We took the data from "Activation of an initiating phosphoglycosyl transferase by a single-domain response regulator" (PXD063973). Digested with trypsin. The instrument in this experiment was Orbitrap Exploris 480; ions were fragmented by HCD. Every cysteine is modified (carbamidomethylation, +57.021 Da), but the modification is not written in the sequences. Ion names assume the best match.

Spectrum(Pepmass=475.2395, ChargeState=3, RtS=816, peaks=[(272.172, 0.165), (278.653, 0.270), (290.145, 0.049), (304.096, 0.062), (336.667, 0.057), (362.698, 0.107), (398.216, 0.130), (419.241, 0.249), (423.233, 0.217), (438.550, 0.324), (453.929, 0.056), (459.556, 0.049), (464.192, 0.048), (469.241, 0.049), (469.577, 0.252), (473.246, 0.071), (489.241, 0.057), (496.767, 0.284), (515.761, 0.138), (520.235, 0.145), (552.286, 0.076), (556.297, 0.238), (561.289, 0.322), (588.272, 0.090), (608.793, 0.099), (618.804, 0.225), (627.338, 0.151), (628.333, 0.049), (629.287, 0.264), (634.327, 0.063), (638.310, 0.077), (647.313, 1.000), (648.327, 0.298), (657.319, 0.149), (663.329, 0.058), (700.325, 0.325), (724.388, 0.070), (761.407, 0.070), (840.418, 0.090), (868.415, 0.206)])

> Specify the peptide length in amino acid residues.
It contains 12 residues.

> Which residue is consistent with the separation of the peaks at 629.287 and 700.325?
gap=71.038; residue=alanine (A); residue mass=71.037

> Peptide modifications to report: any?
No, nothing to report.

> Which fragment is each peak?
272.172 [y2 +PR]; 419.241 [y3 +F]; 556.297 [y4 +H]; 278.653 [y4++]; 627.338 [y5 +A]; 724.388 [y6 +P]; 362.698 [y6++]; 398.216 [y7++ +A]; 629.287 [b5]; 700.325 [b6 +A]; 868.415 [b8 +PA]; 840.418 [a8]; 469.241 [p-H2O+++]

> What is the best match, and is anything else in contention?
{"LERDDAPAHFPR": "almost certain, 99%"}

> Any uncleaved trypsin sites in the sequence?
Yes, 1; the enzyme did not cut after R3.

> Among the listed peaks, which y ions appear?
y2, y3, y4, y5, y6 and y7.

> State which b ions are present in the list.
b5, b6 and b8.

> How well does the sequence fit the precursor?
Calculation gives m/z 475.2407, hence an error of -2.6 ppm.